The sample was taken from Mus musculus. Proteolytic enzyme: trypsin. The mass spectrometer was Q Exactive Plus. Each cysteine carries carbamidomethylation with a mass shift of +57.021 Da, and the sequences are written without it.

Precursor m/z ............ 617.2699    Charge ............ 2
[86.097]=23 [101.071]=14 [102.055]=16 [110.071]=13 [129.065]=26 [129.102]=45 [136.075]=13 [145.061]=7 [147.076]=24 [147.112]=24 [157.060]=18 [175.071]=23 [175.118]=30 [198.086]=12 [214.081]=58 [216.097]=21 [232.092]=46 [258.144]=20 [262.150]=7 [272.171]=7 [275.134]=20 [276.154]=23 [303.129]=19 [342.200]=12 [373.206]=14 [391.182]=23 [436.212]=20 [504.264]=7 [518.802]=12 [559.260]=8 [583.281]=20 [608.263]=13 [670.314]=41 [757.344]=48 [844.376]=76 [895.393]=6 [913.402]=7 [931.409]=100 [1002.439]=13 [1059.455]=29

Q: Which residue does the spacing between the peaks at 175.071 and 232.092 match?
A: The two peaks differ by 57.021; this matches glycine (G), residue mass 57.021.

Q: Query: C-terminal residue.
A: R, arginine.

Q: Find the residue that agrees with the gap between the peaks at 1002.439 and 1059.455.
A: It works out to 57.016, which fits glycine (G) (residue mass 57.021).

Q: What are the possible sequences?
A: SSGASSSSFSSSR
Posterior probability: 99%
Competing matches: n/a

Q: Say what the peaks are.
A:
- y1, 175.12
- y2, 262.15
- y4, 436.21
- y5, 583.28
- y6, 670.31
- y7, 757.34
- y8, 844.38
- y9, 931.41
- y10, 1002.44
- y11, 1059.46
- b2, 175.07
- b3, 232.09
- b4, 303.13
- y9-18, 913.40
- b2-18, 157.06
- b3-18, 214.08
- a2, 147.08
- a4, 275.13
- prec-18(2+), 608.26
- int GA-28, 101.07
- int GA, 129.07
- int SG, 145.06
- int SGA-18, 198.09
- int SGA, 216.10

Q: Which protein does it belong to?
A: ATP-dependent RNA helicase DDX3X (Ddx3x, Q62167), residues 605 to 617.

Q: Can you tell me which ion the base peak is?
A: Identity of m/z 931.409: y9 - the last 9 residues (SSSSFSSSR), charge 1+.

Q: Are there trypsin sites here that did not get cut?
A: No, none.